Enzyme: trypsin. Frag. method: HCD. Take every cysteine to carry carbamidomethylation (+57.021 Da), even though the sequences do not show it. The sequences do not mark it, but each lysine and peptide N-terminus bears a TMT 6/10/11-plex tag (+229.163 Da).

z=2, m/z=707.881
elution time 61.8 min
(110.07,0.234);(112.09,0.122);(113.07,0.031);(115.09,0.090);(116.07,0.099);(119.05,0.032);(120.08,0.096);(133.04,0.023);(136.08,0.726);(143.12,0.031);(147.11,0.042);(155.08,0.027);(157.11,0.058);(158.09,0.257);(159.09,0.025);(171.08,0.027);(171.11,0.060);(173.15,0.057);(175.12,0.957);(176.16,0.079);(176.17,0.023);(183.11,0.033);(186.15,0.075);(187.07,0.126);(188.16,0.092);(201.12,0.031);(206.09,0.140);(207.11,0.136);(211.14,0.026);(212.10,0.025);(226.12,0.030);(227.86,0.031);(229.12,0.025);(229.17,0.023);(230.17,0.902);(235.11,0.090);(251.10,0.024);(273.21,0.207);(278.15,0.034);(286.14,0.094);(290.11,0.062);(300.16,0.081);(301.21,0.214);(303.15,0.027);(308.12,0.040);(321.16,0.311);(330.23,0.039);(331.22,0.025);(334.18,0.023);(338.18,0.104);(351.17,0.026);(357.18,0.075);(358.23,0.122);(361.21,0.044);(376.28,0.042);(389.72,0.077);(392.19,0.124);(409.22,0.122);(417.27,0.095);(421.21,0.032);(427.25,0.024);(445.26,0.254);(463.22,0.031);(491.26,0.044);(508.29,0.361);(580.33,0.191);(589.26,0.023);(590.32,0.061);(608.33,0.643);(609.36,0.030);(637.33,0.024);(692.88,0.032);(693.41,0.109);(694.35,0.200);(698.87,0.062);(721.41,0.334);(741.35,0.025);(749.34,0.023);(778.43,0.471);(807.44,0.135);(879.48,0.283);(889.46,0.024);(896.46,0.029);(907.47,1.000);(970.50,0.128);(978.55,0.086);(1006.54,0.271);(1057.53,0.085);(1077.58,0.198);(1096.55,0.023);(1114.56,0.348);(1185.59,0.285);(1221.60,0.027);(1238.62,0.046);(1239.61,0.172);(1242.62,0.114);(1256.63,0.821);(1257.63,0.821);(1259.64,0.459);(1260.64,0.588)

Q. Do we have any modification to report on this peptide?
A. No, there is none to report.

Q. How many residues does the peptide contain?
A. 11 residues long.

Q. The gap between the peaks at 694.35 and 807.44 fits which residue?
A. It works out to 113.09, which fits leucine or isoleucine (L/I) (residue mass 113.08).

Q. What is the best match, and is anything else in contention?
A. AGSYIGEVAYR [near certain, 99%]

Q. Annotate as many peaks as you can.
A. {"b7": 907.47, "y1": 175.12, "cleaved tag": 230.17, "imm Y": 136.08, "b4": 608.33, "b6": 778.43, "y4": 508.29, "y10": 1114.56, "b5": 721.41, "y2-NH3": 321.16, "a7": 879.48, "b8": 1006.54, "y1-NH3": 158.09, "b3": 445.26, "b1": 301.21, "a1": 273.21, "y6": 694.35, "b9": 1077.58, "a4": 580.33, "int AY-CO": 207.11, "y7": 807.44, "y8": 970.50, "int GE": 187.07, "y3-NH3": 392.19, "imm R-NH3": 112.09, "y3": 409.22, "b2": 358.23, "a5": 693.41, "y2": 338.18, "a3": 417.27, "int GEV": 286.14, "int AY": 235.11, "a8": 978.55, "y9": 1057.53, "int IGE": 300.16, "int GEVA": 357.18, "int GSY-H2O": 290.11, "precursor-H2O++": 698.87, "b4-H2O": 590.32, "int IG": 171.11, "y1-H2O": 157.11, "y4-NH3": 491.26, "int GSY": 308.12, "a2": 330.23, "int GSYI": 421.21, "int IG-CO": 143.12, "int EV-CO": 201.12, "int YIGE": 463.22, "int EV": 229.12, "int SY": 251.10, "y5": 637.33, "b7-H2O": 889.46, "b3-H2O": 427.25, "int YIG": 334.18, "y10-H2O": 1096.55}

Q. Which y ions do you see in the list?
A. y1, y2, y3, y4, y5, y6, y7, y8, y9 and y10.

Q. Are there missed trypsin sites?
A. Count: 0.

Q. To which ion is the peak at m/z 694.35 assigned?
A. The ion y6 accounts for m/z 694.35: the last 6 residues (GEVAYR), charge 1+.

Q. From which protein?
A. Electrogenic aspartate/glutamate antiporter Aralar, mitochondrial (Aralar, Q9VA73), residues 375 to 385 (shared; other genes: 1).